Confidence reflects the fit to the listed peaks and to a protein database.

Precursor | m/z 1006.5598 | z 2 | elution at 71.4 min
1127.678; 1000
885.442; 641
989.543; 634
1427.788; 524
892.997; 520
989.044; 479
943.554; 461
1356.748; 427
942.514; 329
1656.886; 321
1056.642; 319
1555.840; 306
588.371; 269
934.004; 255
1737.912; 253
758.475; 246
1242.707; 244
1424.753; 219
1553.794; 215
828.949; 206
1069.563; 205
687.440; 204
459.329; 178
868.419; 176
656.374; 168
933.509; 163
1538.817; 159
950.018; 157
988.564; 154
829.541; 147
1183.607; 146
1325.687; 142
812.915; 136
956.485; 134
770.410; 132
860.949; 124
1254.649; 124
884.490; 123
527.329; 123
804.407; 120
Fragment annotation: y(4) 459.329; y(5) 588.371; y(6) 687.440; y(7) 758.475; y(9) 943.554; y(10) 1056.642; y(11) 1127.678; y(12) 1242.707; y(13) 1356.748; y(14) 1427.788; y(15) 1555.840; y(16) 1656.886; y(16)^2 828.949; y(17)^2 892.997; y(18)^2 950.018; b(6) 656.374; b(7) 770.410; b(8) 885.442; b(9) 956.485; b(10) 1069.563; b(11) 1183.607; b(12) 1254.649; b(13) 1325.687; b(14) 1424.753; b(15) 1553.794; b(16)^2 812.915; b(17) 1737.912; b(18)^2 933.509; y(15)-NH3 1538.817; y(17)-NH3^2 884.490; b(8)-NH3 868.419; b(16)-NH3^2 804.407; b(17)-NH3^2 860.949; b(18)^2 isotope 934.004
Match: INKTQANDALNAAVEAIKK, 99%
Modified residues: none
Chemical formula: C86H150N26O29
Calculated mass: 2011.1062 Da
Precursor error: -0.6 ppm
Intensity explained: 83%
Cleavages seen: 18 of 18
Measured neutral mass: 2011.105 Da
Residues the ladder does not order: none

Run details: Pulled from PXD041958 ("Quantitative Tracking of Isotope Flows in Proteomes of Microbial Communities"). The study develops a proteomic stable isotope probing method that identifies and quantifies 15N incorporation into thousands of proteins from microbial community samples. It was validated with acid mine drainage biofilm standards of known 15N enrichment and then used to follow 15N flow from established into regrowing biofilms over time. These runs are repeat injections of one dynamic SIP sample at the first time point. Chemoautotrophic acid mine drainage biofilms grown in laboratory bioreactors with (15NH4)2SO4 as nitrogen source; whole-cell protein extract digested and analysed by LC-MS/MS on an LTQ Orbitrap Velos with Orbitrap MS2. Recorded for this sample: organism: acid mine drainage microbial community; material: biofilm; time: time point 0; setting: laboratory bioreactor, 40 °C, aerobic. The digest was prepared with trypsin. Instrument and fragmentation method: LTQ Orbitrap Velos, CID.